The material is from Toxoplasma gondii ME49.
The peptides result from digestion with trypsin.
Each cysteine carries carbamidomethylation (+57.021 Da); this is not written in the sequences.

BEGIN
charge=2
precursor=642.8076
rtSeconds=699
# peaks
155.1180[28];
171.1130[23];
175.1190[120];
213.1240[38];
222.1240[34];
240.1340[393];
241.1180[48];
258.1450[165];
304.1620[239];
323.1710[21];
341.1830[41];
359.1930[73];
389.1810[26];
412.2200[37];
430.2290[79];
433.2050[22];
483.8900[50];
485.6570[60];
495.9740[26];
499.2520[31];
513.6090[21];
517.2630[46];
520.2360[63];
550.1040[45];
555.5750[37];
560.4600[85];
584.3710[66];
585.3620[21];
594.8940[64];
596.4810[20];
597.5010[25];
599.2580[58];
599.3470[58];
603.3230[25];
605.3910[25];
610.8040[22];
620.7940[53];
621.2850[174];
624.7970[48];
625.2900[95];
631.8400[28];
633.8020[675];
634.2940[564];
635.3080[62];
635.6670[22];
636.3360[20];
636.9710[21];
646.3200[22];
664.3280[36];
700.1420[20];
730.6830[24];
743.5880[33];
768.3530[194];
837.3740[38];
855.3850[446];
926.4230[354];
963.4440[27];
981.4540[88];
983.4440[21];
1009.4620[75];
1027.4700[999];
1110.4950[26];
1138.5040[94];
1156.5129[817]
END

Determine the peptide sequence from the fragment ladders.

At charge 2+, a precursor m/z of 642.8076 gives a neutral mass of 1283.601 Da.

Stepping through the y ions from the C-terminus, beginning from water plus a proton (19.018):
y1 175.1190: +156.1012 = R
y2 304.1620: +129.0430 = E
y3 433.2050: +129.0430 = E
y4 520.2360: +87.0310 = S
y5 621.2850: +101.0490 = T
y6 768.3530: +147.0680 = F
y7 855.3850: +87.0320 = S
y8 926.4230: +71.0380 = A
y9 1027.4700: +101.0470 = T
y10 1156.5129: +129.0429 = E
From the last y ion to the whole peptide (MH+): 128.10 = K

b series (read from the N-terminus; start 1.007, a proton):
b2 258.1450: +257.1377 = maybe E + K, or R + T; order not shown
b3 359.1930: +101.0480 = T
b4 430.2290: +71.0360 = A
b5 517.2630: +87.0340 = S
b6 664.3280: +147.0650 = F
b? 981.4540: +317.1260 = maybe M + W; order not shown
b? 1110.4950: +129.0410 = E
From the last b ion to the whole peptide (MH+ - H2O): 156.10 = R

The matched peptide is KETASFTSEER, calculated mass 1283.599 Da.

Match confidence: 99%
Peaks accounted for: 1027.4700 (y9), 1156.5129 (y10), 633.8020 (parent-H2O 2+), 634.2940 (parent-NH3 2+), 855.3850 (y7), 240.1340 (b2-H2O), 926.4230 (y8), 304.1620 (y2), 768.3530 (y6), 621.2850 (y5), 258.1450 (b2), 175.1190 (y1), 1138.5040 (y10-H2O), 981.4540 (b9), 430.2290 (b4), 1009.4620 (y9-H2O), 359.1930 (b3), 520.2360 (y4), 241.1180 (b2-NH3), 517.2630 (b5), 341.1830 (b3-H2O), 837.3740 (y7-H2O), 412.2200 (b4-H2O), 664.3280 (b6), 499.2520 (b5-H2O), 963.4440 (b9-H2O), 1110.4950 (b10), 433.2050 (y3), 646.3200 (b6-H2O), 636.3360 (a6)